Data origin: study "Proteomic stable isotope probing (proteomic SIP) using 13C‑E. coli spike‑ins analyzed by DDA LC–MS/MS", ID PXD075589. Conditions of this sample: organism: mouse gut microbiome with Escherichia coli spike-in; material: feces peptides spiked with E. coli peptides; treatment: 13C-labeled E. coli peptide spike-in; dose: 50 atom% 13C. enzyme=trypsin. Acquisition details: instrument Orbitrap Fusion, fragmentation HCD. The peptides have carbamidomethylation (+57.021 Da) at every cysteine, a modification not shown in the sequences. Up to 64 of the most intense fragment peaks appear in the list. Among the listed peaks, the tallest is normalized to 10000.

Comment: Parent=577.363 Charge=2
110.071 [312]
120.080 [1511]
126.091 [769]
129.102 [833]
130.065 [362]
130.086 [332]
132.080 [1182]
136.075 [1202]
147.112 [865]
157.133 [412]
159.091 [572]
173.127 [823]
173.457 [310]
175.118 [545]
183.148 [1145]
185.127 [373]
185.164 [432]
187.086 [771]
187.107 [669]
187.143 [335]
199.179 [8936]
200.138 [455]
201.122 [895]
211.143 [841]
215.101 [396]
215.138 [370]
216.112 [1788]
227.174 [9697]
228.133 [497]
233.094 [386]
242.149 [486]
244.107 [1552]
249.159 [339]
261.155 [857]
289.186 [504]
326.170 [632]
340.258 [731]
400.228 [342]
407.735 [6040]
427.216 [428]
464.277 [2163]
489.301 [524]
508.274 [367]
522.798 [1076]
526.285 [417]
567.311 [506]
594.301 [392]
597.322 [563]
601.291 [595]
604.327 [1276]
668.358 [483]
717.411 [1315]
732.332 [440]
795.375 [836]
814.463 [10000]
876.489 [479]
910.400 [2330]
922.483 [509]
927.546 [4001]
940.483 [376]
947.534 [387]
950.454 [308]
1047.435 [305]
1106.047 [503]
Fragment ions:
147.112,y1 +K
289.186,y3 +AA
489.301,y5 +TV
604.327,y6 +D
717.411,y7 +I
814.463,y8 +P
407.735,y8²⁺
927.546,y9 +L
464.277,y9²⁺
227.174,b2 +LI
340.258,b3 +L
129.102,y1-H2O
130.086,y1-NH3
200.138,y2-H2O
201.122,y2-NH3
199.179,a2
183.148,internal LP-CO
211.143,internal LP
242.149,internal VAA
326.170,internal PID
427.216,internal PIDT
526.285,internal PIDTV
597.322,internal PIDTVA
Candidate peptides:
#1 LILPIDTVAAK, 99%
Mods: none; Monoisotopic mass: 1152.7118 Da; Share of listed intensity explained: 66%; Bonds covered: 7 of 10; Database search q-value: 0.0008; Residues whose order the peaks leave open: T7-V8